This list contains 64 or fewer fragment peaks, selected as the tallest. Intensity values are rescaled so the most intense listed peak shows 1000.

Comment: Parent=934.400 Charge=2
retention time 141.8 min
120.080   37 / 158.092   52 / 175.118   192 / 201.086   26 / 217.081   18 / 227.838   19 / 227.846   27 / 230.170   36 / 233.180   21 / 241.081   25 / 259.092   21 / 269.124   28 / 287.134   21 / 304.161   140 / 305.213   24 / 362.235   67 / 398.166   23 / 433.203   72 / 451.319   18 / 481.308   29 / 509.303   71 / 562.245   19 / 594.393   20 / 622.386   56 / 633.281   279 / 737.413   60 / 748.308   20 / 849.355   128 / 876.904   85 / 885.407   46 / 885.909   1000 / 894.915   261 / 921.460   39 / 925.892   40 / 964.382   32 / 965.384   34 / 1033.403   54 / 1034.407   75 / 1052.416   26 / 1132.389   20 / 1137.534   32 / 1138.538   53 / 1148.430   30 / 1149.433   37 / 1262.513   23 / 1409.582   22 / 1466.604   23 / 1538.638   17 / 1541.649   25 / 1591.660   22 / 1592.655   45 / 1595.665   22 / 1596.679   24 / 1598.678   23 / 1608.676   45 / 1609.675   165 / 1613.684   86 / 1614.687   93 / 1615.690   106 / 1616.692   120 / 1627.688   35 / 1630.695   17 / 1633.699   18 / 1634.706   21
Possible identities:
* (tmtpro)-GFIDS(ph)DTDAEEER (99%)
Modifications: a TMTpro tag on the N-terminus and phosphorylation on S5
Matched intensity: 37%
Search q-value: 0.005
Protein: Mediator of DNA damage checkpoint protein 1 (MDC1, Q14676)
Residues: 325-337
Organism: Homo sapiens
Observed mass: 1866.785 Da
Residues whose order the peaks leave open: none
Fragment matches: y1 (175.118), y2 (304.161), y3 (433.203), y4 (562.245), y5 (633.281), y6 (748.308), y7 (849.355), y8 (964.382), b1 (362.235), b2 (509.303), b3 (622.386), b4 (737.413), y1-NH3 (158.092), y2-NH3 (287.134), y9-H3PO4 (1033.403), y10-H3PO4 (1148.430), b6-H3PO4 (921.460), b8-H3PO4 (1137.534), a2 (481.308), a3 (594.393), prec-H3PO4^2+ (885.407), prec-NH3^2+ (925.892), imm. F (120.080), intact tag (305.213), y8 iso1 (965.384), y10-H3PO4 iso1 (1149.433)

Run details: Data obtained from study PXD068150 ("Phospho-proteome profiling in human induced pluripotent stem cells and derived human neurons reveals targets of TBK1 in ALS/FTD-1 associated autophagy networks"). The biological source of the sample is Homo sapiens. Conditions of this sample: method: TMTpro 18-plex, Orbitrap HCD MS2. Digested with trypsin. Frag. method: HCD.